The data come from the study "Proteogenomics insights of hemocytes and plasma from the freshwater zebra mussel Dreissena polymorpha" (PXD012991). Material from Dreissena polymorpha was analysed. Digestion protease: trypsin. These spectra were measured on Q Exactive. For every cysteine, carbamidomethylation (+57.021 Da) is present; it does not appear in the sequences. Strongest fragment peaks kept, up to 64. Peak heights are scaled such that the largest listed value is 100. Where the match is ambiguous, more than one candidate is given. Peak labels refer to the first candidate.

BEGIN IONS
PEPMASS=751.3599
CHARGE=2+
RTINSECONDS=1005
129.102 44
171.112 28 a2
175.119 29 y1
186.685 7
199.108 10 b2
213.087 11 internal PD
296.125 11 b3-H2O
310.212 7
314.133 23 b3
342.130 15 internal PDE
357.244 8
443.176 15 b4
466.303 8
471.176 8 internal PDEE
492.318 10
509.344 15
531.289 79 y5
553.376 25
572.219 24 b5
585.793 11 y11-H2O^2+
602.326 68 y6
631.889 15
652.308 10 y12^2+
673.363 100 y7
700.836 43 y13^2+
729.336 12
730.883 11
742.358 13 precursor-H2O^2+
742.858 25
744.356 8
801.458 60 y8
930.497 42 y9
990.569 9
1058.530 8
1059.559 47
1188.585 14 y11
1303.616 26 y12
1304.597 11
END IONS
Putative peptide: TPDEEEKAAPTASR
Confidence in the match: confident, 99%
Mods: none
Elemental formula: C61H100N18O26
Calculated monoisotopic mass: 1500.7056 Da
Mass error: -0.2 ppm
Intensity explained: 70%
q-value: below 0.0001
Observed mass: 1500.705 Da
Residues the ladder does not order: P10-S13